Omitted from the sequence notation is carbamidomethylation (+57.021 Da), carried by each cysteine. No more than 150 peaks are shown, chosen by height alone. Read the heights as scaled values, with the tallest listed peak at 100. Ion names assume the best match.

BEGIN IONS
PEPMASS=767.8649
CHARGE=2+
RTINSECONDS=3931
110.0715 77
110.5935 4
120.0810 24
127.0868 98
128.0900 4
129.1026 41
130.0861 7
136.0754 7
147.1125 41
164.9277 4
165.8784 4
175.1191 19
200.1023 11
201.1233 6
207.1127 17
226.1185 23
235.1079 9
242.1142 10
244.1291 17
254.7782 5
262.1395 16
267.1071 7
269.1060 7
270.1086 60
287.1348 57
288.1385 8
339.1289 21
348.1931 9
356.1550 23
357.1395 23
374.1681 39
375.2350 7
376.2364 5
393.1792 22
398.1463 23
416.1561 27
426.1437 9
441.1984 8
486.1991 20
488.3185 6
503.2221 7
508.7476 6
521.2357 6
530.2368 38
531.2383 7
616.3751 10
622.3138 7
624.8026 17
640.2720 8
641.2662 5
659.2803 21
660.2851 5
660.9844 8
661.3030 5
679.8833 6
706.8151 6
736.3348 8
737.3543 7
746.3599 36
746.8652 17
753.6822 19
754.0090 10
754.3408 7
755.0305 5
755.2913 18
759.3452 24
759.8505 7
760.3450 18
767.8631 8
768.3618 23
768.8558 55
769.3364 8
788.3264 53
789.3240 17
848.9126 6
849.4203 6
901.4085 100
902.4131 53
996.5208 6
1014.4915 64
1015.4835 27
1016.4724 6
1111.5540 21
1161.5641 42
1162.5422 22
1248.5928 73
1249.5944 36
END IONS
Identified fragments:
- 110.0715: H immonium
- 120.0810: F immonium
- 129.1026: y1-H2O
- 130.0861: y1-NH3
- 147.1125: y1
- 207.1127: int SF-CO
- 235.1079: int SF
- 244.1291: y2-H2O
- 262.1395: y2
- 267.1071: int EH
- 269.1060: int HM
- 270.1086: b2-NH3
- 287.1348: b2
- 288.1385: b2 M+1
- 348.1931: int SFI
- 356.1550: b3-H2O
- 357.1395: b3-NH3
- 374.1681: b3
- 393.1792: y3
- 398.1463: int EHM
- 503.2221: b4-H2O
- 521.2357: b4
- 530.2368: y4
- 531.2383: y4 M+1
- 624.8026: y10 2+
- 641.2662: y5-H2O
- 659.2803: y5
- 660.2851: y5 M+1
- 759.3452: prec-NH3 2+
- 759.8505: prec-NH3 2+ M+1
- 767.8631: prec 2+
- 788.3264: y6
- 789.3240: y6 M+1
- 901.4085: y7
- 902.4131: y7 M+1
- 1014.4915: y8
- 1161.5641: y9
- 1248.5928: y10
- 1249.5944: y10 M+1
First choice: [+43.0058]-DKSFILEEHMDK, 0.99
Elemental formula: C66H103N17O23S; Calculated monoisotopic mass: 1533.7133 Da; Protein's organism: Homo sapiens; Measured neutral mass: 1533.715 Da; Residues the ladder does not order: D1-K2

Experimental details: The sample under study is from Homo sapiens. Experimental condition: strain: LoVo. The peptides result from digestion with trypsin. The technique used to fragment the peptides was HCD.